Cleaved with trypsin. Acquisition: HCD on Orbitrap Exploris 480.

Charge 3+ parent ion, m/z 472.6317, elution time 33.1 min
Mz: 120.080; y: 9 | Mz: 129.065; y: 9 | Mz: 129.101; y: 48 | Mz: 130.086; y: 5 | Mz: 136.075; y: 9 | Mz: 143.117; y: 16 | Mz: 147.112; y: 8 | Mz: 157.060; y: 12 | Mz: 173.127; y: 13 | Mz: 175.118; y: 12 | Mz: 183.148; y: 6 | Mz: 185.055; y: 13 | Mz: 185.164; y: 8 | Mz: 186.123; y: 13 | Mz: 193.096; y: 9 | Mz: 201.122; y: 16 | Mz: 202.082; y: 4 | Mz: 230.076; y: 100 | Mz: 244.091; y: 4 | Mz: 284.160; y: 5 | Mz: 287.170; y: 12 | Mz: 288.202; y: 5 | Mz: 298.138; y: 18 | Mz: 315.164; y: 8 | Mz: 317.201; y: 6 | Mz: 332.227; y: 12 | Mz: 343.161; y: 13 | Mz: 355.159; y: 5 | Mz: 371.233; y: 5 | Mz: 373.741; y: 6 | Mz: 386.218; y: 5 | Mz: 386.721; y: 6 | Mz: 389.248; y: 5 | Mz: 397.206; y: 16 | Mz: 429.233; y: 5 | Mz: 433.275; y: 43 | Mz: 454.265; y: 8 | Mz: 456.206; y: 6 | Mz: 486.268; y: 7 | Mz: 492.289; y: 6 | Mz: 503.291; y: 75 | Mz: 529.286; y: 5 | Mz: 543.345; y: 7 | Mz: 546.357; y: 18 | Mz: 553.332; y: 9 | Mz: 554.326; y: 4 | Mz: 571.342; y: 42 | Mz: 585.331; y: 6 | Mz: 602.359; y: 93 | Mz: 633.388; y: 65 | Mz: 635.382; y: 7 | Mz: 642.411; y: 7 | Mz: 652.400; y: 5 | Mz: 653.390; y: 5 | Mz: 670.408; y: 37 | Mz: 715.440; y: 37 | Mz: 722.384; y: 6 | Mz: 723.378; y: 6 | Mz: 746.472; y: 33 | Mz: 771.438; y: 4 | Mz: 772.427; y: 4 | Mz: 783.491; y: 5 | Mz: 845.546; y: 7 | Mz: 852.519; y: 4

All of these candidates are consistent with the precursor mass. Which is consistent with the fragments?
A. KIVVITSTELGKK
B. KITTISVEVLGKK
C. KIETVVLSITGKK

KIETVVLSITGKK, candidate C.

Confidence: confident, 99%
Marked peaks: 633.388: y6, 129.101: y1-H2O, 433.275: y4, 571.342: b5, 670.408: b6, 746.472: y7, 546.357: y5, 287.170: int TGK, 332.227: y3, 553.332: b5-H2O, 147.112: y1, 454.265: b4-H2O, 635.382: b12++, 642.411: a6, 543.345: a5, 845.546: y8, 317.201: y6++, 373.741: y7++, 783.491: b7, 652.400: b6-H2O, 429.233: int ETVV, 130.086: y1-NH3, 852.519: b8-H2O